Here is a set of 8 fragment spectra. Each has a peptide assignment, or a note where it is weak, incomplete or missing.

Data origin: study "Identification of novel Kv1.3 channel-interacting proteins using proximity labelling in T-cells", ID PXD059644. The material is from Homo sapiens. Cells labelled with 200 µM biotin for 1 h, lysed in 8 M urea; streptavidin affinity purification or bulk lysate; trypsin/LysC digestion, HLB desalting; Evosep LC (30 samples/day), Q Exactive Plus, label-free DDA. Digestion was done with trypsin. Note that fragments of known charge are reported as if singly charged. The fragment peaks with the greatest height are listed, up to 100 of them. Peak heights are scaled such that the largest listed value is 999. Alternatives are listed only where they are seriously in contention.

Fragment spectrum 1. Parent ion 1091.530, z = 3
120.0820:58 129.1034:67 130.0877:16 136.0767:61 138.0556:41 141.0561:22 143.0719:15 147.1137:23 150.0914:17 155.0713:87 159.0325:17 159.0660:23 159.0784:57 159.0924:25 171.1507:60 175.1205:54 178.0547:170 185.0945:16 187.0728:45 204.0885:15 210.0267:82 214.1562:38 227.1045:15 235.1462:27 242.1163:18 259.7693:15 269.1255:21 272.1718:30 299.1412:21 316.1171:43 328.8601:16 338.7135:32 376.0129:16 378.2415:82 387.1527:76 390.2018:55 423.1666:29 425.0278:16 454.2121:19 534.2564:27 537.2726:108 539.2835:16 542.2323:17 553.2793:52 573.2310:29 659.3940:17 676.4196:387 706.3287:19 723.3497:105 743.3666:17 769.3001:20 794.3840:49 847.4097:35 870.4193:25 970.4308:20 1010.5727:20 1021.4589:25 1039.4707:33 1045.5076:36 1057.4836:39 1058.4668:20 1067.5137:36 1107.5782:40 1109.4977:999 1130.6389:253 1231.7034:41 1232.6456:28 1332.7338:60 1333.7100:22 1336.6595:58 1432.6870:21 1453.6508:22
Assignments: 175.1205 = y1, 269.1255 = internal-PGN, 272.1718 = y2, 338.7135 = y6 2+, 454.2121 = b4, 553.2793 = b5, 659.3940 = y6-NH3, 676.4196 = y6, 970.4308 = b9, 1039.4707 = b10-H2O, 1057.4836 = b10, 1107.5782 = y23 2+, 1130.6389 = y11, 1231.7034 = y12, 1332.7338 = y13
Proposed sequence: THTNVMNATSPPAGSN[Deamidated]GNSVTTPGNSVPPPLPR via the M+2 peak
How sure: moderate, 70%
Alternative assignments: THTNVMNATSPPAGSNGN[Deamidated]SVTTPGNSVPPPLPR via the M+2 peak (very weak, 15%)

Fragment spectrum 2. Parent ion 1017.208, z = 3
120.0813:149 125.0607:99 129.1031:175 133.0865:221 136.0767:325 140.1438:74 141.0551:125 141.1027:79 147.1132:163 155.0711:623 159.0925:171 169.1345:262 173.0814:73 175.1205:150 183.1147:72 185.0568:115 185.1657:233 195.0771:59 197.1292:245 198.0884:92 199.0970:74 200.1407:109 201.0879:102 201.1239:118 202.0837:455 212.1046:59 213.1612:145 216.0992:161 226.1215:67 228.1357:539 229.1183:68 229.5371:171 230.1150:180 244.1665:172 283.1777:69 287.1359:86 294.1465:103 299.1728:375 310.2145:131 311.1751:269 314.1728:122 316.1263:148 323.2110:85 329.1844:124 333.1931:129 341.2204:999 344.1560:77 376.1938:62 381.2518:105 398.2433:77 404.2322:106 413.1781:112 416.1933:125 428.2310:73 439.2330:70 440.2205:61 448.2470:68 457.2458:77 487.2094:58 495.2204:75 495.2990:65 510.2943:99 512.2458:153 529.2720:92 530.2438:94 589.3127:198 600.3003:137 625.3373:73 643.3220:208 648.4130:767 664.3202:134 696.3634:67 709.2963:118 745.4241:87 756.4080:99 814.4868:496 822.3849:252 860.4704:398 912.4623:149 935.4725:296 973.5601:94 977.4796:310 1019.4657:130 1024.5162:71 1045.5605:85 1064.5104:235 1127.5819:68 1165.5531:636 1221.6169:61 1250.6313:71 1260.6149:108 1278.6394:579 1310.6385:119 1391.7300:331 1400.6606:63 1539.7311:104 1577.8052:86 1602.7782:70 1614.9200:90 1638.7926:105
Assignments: 129.1031 = y1-H2O, 147.1132 = y1, 185.0568 = b2-NH3, 202.0837 = b2, 244.1665 = y2, 287.1359 = internal-SQA, 299.1728 = internal-AIN, 310.2145 = internal-PVI, 311.1751 = internal-NPV, 314.1728 = internal-IAE, 316.1263 = b3, 323.2110 = y3-H2O, 329.1844 = internal-LSQ, 341.2204 = y3, 381.2518 = internal-PVIA, 413.1781 = b4, 495.2204 = b5-NH3, 510.2943 = internal-PVIAE, 512.2458 = b5, 625.3373 = b6, 648.4130 = y6, 696.3634 = b7, 756.4080 = y14 2+, 814.4868 = y8-H3PO4, 912.4623 = y8, 1127.5819 = y10, 1577.8052 = b16-H2O, 1614.9200 = y16-H3PO4
Proposed sequence: NSNPVIAELSQAINSGTLLSKPS[Phospho]PPLPPK
How sure: very strong, 98%
Alternative assignments: n/a
Molecular formula: C132H222N35O45P | Explained intensity: 34% | Cleavages seen: 13 of 28 | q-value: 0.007

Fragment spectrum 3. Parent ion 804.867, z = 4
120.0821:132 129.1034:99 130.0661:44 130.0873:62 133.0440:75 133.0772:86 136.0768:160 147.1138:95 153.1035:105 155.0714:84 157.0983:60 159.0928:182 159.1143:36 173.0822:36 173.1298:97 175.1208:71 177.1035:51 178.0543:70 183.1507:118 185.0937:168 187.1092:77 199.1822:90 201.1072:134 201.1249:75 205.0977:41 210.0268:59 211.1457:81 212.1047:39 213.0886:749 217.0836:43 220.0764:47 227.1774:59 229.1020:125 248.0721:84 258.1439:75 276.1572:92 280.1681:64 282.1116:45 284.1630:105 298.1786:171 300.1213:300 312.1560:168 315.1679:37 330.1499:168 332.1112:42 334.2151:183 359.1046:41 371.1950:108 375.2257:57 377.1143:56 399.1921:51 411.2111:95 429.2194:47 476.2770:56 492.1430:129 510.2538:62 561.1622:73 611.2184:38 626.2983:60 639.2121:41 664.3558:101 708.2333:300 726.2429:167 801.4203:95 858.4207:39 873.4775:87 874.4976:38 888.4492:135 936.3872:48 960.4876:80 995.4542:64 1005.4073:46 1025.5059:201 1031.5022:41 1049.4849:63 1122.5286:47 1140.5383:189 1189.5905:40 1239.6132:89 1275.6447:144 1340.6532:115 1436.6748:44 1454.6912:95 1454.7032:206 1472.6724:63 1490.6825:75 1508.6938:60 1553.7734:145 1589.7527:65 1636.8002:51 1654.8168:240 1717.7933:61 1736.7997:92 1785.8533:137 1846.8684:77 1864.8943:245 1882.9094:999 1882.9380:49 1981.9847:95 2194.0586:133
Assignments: 120.0821 = F immonium, 129.1034 = y1-H2O, 130.0661 = y2-NH3 2+, 130.0873 = y1-NH3, 133.0440 = a1, 147.1138 = y1, 157.0983 = internal-SP-CO, 173.1298 = internal-LS-CO, 183.1507 = internal-PL-CO, 185.0937 = internal-SP, 201.1072 = internal-PM-CO, 201.1249 = internal-LS, 211.1457 = internal-PL, 213.0886 = internal-PD, 217.0836 = internal-SE, 220.0764 = a2, 229.1020 = internal-PM, 248.0721 = b2, 258.1439 = y2-H2O, 276.1572 = y2, 280.1681 = internal-SPL-H2O, 282.1116 = internal-SPD-H2O, 298.1786 = internal-SPL, 300.1213 = internal-SPD, 312.1560 = internal-PDV, 315.1679 = internal-TVN, 330.1499 = internal-PMT, 332.1112 = internal-SED, 359.1046 = b3-H2O, 375.2257 = y3, 377.1143 = b3, 399.1921 = internal-SPDV, 429.2194 = internal-VPMT, 476.2770 = y4, 492.1430 = b4, 611.2184 = a5, 639.2121 = b5, 664.3558 = y6, 708.2333 = b6-H2O, 726.2429 = b6, 801.4203 = y7, 888.4492 = y8, 936.3872 = b8, 1005.4073 = b9-H2O, 1025.5059 = y9, 1122.5286 = y10-H2O, 1140.5383 = y10, 1239.6132 = y11, 1340.6532 = y12, 1436.6748 = y13-H2O, 1454.6912 = y13, 1553.7734 = y14, 1636.8002 = y15-H2O, 1654.8168 = y15, 1785.8533 = y16, 1864.8943 = y17-H2O, 1882.9094 = y17, 1981.9847 = y18, 2194.0586 = y20
Proposed sequence: C[Carbamidomethyl]SEDFSPLSPDVPMTVNTVDHSHSTTVEK
How sure: very strong, 99%
Alternative assignments: n/a
Molecular formula: C135H210N36O51S2 | Explained intensity: 70% | Cleavages seen: 24 of 28 | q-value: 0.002

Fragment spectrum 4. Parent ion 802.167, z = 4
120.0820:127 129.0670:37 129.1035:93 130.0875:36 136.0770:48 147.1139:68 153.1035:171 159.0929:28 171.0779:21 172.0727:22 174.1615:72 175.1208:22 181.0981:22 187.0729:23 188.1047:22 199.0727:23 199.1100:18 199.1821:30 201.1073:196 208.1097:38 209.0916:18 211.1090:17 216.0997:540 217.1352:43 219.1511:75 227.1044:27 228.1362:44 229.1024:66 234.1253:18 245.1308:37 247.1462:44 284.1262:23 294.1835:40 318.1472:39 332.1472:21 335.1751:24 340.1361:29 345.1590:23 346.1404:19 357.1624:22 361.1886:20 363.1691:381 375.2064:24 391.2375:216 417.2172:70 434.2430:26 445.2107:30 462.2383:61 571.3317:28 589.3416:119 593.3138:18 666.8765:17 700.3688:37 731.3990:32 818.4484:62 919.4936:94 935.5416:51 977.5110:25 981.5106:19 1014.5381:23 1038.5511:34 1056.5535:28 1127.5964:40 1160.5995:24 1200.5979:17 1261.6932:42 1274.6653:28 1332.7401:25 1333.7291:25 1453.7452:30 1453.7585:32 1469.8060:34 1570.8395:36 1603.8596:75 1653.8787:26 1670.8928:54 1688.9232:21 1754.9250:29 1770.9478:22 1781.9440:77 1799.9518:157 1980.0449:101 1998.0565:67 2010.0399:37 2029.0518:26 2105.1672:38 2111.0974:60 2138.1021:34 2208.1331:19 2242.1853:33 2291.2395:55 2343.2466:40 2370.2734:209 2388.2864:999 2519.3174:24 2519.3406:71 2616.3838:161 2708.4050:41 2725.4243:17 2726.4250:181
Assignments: 120.0820 = F immonium, 129.1035 = y1-H2O, 130.0875 = y1-NH3, 147.1139 = y1, 181.0981 = internal-PT-H2O, 187.0729 = internal-GE, 188.1047 = a2, 199.0727 = b2-NH3, 199.1100 = internal-PT, 201.1073 = internal-PM-CO, 216.0997 = b2, 217.1352 = internal-PF-CO, 219.1511 = internal-FV-CO, 228.1362 = internal-VQ, 229.1024 = internal-PM, 245.1308 = internal-PF, 247.1462 = internal-FV, 284.1262 = internal-PGE, 294.1835 = y2, 335.1751 = a3, 345.1590 = b3-H2O, 346.1404 = b3-NH3, 357.1624 = internal-QPM, 361.1886 = internal-NFV, 363.1691 = b3, 375.2064 = internal-FVQ, 391.2375 = y3, 434.2430 = a4, 445.2107 = b4-NH3, 462.2383 = b4, 571.3317 = y5-H2O, 589.3416 = y5, 700.3688 = y6-NH3, 818.4484 = y7, 919.4936 = y8, 1038.5511 = y9-H2O, 1056.5535 = y9, 1127.5964 = y10, 1453.7452 = y13, 1653.8787 = y15, 2105.1672 = y19, 2291.2395 = y21, 2370.2734 = y22-H2O, 2388.2864 = y22, 2519.3174 = y23, 2616.3838 = y24, 2726.4250 = y25-H2O
Proposed sequence: TNFVQPMPGEGLR[Dimethyl]PSLPTQAHTTQPTPFK
How sure: moderate, 80%
Alternative assignments: n/a

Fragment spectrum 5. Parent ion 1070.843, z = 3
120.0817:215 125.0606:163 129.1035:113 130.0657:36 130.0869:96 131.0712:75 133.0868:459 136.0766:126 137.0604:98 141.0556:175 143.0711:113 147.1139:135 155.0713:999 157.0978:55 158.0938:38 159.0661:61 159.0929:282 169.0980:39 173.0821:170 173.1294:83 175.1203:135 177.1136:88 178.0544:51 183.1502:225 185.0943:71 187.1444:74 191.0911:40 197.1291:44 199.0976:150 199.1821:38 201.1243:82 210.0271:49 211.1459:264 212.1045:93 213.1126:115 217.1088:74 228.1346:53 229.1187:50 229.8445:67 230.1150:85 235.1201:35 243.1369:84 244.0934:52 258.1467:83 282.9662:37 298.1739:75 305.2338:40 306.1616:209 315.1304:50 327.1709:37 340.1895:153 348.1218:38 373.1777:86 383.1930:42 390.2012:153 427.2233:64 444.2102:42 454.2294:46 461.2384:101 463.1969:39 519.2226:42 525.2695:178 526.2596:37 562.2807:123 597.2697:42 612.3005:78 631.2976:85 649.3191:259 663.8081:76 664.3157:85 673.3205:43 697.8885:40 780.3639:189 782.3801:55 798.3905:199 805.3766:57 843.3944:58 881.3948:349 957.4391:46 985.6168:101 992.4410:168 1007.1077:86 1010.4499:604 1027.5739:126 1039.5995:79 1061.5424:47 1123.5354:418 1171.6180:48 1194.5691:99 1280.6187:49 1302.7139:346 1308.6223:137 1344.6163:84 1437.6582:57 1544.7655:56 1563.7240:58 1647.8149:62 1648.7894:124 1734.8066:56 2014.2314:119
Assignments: 120.0817 = F immonium, 129.1035 = y1-H2O, 130.0657 = y2-NH3 2+, 130.0869 = y1-NH3, 147.1139 = y1, 159.0929 = W immonium, 258.1467 = y2-H2O, 306.1616 = a2, 315.1304 = internal-ENA, 340.1895 = internal-PLE, 373.1777 = y3-NH3, 390.2012 = y3, 427.2233 = internal-SPLE, 444.2102 = y4-NH3, 454.2294 = internal-PLEN, 461.2384 = y4, 463.1969 = b3, 525.2695 = internal-PLENA, 562.2807 = y5, 631.2976 = b10 2+, 649.3191 = y6, 780.3639 = y7, 798.3905 = b6, 881.3948 = y8, 992.4410 = y9-H2O, 1010.4499 = y9, 1123.5354 = y10, 1194.5691 = y11, 1308.6223 = y12, 1344.6163 = b11-H2O, 1437.6582 = y13, 1647.8149 = y15, 1734.8066 = y16
Proposed sequence: WFEVVHM[Oxidation]SQTTISPLENAIETMSTANEK via the M+1 peak
How sure: very strong, 98%
Alternative assignments: n/a
Molecular formula: C139H217N35O48S2 | Explained intensity: 42% | Cleavages seen: 17 of 27 | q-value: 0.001

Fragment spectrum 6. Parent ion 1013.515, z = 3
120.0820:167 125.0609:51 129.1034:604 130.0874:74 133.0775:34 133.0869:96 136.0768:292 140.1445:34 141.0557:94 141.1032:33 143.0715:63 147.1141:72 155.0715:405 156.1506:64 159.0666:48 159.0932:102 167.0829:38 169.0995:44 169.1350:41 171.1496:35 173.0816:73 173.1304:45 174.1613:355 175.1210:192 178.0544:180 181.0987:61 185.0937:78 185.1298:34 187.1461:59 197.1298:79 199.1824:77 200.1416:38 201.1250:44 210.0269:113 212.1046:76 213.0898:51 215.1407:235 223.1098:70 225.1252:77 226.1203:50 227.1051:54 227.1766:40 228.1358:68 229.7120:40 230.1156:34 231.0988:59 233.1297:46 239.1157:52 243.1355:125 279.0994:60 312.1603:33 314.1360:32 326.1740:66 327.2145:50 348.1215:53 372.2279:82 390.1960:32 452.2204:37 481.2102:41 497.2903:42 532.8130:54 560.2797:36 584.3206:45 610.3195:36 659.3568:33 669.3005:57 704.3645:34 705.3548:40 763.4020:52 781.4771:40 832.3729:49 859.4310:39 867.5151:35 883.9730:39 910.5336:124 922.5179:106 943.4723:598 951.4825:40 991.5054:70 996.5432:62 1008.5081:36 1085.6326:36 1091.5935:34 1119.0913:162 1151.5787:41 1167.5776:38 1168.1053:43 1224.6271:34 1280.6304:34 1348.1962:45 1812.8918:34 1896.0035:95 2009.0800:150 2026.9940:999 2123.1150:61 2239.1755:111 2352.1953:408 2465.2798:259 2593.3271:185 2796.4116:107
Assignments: 136.0768 = Y immonium, 175.1210 = y1, 215.1407 = a2, 225.1252 = b2-H2O, 243.1355 = b2, 326.1740 = b3-H2O, 763.4020 = y12 2+, 883.9730 = y14 2+, 996.5432 = y16-NH3 2+, 1119.0913 = y18 2+, 1167.5776 = y19-H2O 2+, 1168.1053 = y19-NH3 2+, 1224.6271 = y20-NH3 2+, 1348.1962 = y22 2+, 1896.0035 = y15, 2009.0800 = y16, 2123.1150 = y17, 2352.1953 = y19, 2465.2798 = y20, 2796.4116 = y23
Proposed sequence: ELTTEIDNNIEQISSYK[Carbamidomethyl]SEITELRR
How sure: very weak, 30%
Alternative assignments: n/a

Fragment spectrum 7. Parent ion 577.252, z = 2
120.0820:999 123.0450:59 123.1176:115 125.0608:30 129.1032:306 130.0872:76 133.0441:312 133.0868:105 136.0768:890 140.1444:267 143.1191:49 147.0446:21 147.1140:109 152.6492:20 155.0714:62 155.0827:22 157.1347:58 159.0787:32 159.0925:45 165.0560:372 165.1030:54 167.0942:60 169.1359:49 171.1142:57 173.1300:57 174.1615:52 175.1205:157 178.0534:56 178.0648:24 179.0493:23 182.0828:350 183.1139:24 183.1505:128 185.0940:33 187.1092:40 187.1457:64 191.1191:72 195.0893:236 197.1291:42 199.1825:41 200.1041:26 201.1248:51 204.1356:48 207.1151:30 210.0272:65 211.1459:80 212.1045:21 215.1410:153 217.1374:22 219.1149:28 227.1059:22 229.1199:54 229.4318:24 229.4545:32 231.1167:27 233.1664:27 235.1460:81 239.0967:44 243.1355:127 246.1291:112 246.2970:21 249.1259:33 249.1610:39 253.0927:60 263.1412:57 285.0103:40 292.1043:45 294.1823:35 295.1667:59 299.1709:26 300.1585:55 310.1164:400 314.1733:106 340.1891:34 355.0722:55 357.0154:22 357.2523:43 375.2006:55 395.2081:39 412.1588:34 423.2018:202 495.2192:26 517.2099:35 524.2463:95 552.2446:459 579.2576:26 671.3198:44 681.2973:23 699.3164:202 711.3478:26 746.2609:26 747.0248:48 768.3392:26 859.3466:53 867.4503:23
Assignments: 120.0820 = F immonium, 133.0441 = C(cam) immonium, 136.0768 = Y immonium, 167.0942 = a2, 182.0828 = y1, 195.0893 = b2, 201.1248 = internal-DL-CO, 212.1045 = b4 2+, 215.1410 = internal-LE-CO, 229.1199 = internal-DL, 243.1355 = internal-LE, 253.0927 = internal-HD, 292.1043 = b3-H2O, 295.1667 = y2, 310.1164 = b3, 395.2081 = a4, 423.2018 = b4, 524.2463 = a5, 552.2446 = b5, 671.3198 = a6, 681.2973 = b6-H2O, 699.3164 = b6, 859.3466 = b7
Proposed sequence: GHDLEFC[Carbamidomethyl]LY
How sure: very strong, 99%
Alternative assignments: n/a
Molecular formula: C52H72N12O16S | Explained intensity: 54% | Cleavages seen: 7 of 8 | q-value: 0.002

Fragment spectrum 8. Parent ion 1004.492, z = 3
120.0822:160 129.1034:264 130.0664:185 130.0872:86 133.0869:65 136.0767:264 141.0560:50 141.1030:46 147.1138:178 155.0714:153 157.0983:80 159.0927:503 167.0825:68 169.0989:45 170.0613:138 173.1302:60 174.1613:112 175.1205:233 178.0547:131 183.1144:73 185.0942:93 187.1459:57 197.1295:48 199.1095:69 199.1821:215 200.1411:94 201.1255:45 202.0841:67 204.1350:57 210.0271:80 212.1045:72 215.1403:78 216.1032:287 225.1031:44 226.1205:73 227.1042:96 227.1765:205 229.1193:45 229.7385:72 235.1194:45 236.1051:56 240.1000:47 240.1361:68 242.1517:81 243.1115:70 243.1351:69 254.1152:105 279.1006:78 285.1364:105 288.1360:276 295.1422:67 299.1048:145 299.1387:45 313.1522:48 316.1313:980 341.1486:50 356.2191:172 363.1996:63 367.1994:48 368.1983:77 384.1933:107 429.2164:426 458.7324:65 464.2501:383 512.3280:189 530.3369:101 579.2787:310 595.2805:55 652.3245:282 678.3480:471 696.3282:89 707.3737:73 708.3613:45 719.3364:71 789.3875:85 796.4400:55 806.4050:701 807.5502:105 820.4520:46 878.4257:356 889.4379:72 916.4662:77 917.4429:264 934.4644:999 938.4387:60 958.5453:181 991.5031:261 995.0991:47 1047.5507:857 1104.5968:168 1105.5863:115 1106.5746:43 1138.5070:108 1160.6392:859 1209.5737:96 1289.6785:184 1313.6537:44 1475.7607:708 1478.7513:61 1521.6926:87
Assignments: 120.0822 = F immonium, 129.1034 = y1-H2O, 130.0664 = y2-NH3 2+, 130.0872 = y1-NH3, 147.1138 = y1, 285.1364 = b2, 595.2805 = y5, 652.3245 = b6, 696.3282 = y6, 878.4257 = b8, 938.4387 = y8, 991.5031 = b9, 1104.5968 = b10, 1138.5070 = y10, 1521.6926 = y14
Proposed sequence: HFPVGNPEILPSSLPSQAAENQTSTMEK via the M+2 peak
How sure: strong, 90%
Alternative assignments: n/a
Molecular formula: C130H205N35O45S | Explained intensity: 15% | Cleavages seen: 11 of 27 | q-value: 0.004